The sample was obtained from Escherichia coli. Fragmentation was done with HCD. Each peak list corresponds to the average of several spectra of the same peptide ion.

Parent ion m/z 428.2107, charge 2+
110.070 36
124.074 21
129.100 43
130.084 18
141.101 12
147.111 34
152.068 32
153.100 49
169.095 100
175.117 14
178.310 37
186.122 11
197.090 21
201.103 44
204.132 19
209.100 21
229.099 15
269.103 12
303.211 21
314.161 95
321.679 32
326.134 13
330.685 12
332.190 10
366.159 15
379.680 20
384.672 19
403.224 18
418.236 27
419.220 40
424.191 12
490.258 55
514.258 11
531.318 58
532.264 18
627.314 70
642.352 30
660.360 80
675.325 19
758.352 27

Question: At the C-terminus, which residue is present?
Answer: K = lysine.

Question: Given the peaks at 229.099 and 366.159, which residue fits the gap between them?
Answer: Between the peaks lies a gap of 137.060, matching histidine (H), for which the residue mass is 137.059.

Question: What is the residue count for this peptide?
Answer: Peptide length = 9 residues.

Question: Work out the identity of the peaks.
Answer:
147.111	y1 +K
204.132	y2 +G
332.190	y4 +GA
419.220	y5 +S
490.258	y6 +A
627.314	y7 +H
314.161	y7^2+
758.352	y8 +M
379.680	y8^2+
229.099	b2 +PM
366.159	b3 +H
129.100	y1-H2O
130.084	y1-NH3
186.122	y2-H2O
201.103	a2
209.100	internal-HA
269.103	internal-MH
110.070	imm H

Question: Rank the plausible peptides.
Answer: PMHASGAGK (near certain)

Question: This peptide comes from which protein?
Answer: Transcriptional repressor IclR (iclR, P16528), residues 155 to 163.